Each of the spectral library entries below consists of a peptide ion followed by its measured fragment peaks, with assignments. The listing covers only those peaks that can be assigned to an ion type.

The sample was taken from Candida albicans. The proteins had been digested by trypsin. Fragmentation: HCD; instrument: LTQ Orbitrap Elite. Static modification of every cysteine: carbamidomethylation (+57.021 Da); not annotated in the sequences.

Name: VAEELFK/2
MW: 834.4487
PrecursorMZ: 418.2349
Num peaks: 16
102.056 37 imm. E
120.082 999 imm. F
129.103 251 y(1)-18
130.087 125 y(1)-17
143.119 168 a(2)
147.114 256 y(1)
171.114 81 b(2)
294.183 190 y(2)
330.132 112 int(AEE)
372.180 37 int(EEL)
407.269 57 y(3)
443.218 38 int(AEEL)
524.275 57 b(5)-18
536.312 41 y(4)
665.354 87 y(5)
736.393 187 y(6)
Chance of being right: 99%

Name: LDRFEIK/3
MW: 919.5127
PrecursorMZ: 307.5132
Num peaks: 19
102.056 60 imm. E
112.088 33 imm. R-17
120.082 999 imm. F
129.103 418 y(1)-18
130.087 420 y(1)-17
147.114 431 y(1)
201.124 66 a(2)
242.187 27 y(2)-18
260.198 179 y(2)
346.709 45 y(5)(2+)
371.231 62 y(3)-18
389.241 24 y(3)
404.224 139 y(6)(2+)
419.205 89 int(DRF)
433.222 105 int(RFE)
546.305 22 int(RFEI)
548.249 662 int(DRFE)
633.339 91 a(5)
661.334 96 b(5)
Chance of being right: 99%

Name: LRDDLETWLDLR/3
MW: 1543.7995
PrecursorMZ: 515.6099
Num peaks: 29
102.056 168 imm. E
112.088 24 imm. R-17
158.094 50 y(1)-17
159.093 614 imm. W
175.120 202 y(1)
201.124 87 int(DL-28)
229.119 46 int(DL)
250.628 29 b(4)(2+)
253.167 68 b(2)-17
260.141 76 int(TW-28)
270.194 26 b(2)
271.177 72 y(2)-17
288.137 52 int(TW)
288.204 999 y(2)
343.190 59 y(5)-17(2+)
385.220 30 b(3)
403.232 271 y(3)
483.220 32 b(4)-17
500.249 465 b(4)
613.335 202 b(5)
702.398 196 y(5)
714.381 108 a(6)
742.377 260 b(6)
803.444 122 y(6)
815.432 65 a(7)
825.413 110 b(7)-18
843.425 110 b(7)
1001.511 29 a(8)
1029.501 27 b(8)
Chance of being right: 99%

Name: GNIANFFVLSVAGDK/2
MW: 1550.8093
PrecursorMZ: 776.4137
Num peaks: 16
120.082 999 imm. F
129.103 562 y(1)-18
130.087 310 y(1)-17
147.114 530 y(1)
172.073 511 b(2)
228.136 216 int(VAG)
257.162 141 a(3)
285.157 289 b(3)
390.202 199 y(4)
576.301 218 y(6)
689.391 226 y(7)
788.450 140 y(8)
935.527 217 y(9)
1196.622 150 y(11)
1250.652 115 y(12)-17
1267.653 115 y(12)
Chance of being right: 99%

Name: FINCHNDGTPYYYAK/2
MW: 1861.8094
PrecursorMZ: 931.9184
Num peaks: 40
110.072 211 imm. H
120.082 299 imm. F
129.103 394 y(1)-18
130.087 278 y(1)-17
136.077 999 imm. Y
147.114 491 y(1)
200.141 104 y(2)-18
201.124 78 y(2)-17
218.151 572 y(2)
233.130 229 int(PY-28)
233.166 376 a(2)
261.126 231 int(PY)
261.162 174 b(2)
298.100 66 int(CH)
299.140 92 int(YY-28)
327.136 79 int(YY)
375.205 116 b(3)
381.216 496 y(3)
412.143 72 int(NCH)
424.190 181 int(PYY)
544.279 229 y(4)
569.742 78 b(10)-18(2+)
644.299 98 a(5)
660.283 74 b(11)(2+)
664.802 88 y(11)(2+)
672.292 97 b(5)
786.334 99 b(6)
801.841 96 y(13)(2+)
804.399 384 y(6)
901.365 95 b(7)
958.392 58 b(8)
962.470 106 y(8)
1041.424 203 b(9)-18
1059.435 301 b(9)
1077.488 75 y(9)
1191.537 170 y(10)
1319.561 220 b(11)
1328.590 92 y(11)
1329.602 96 y(11) 13C
1482.626 77 b(12)
Chance of being right: 99%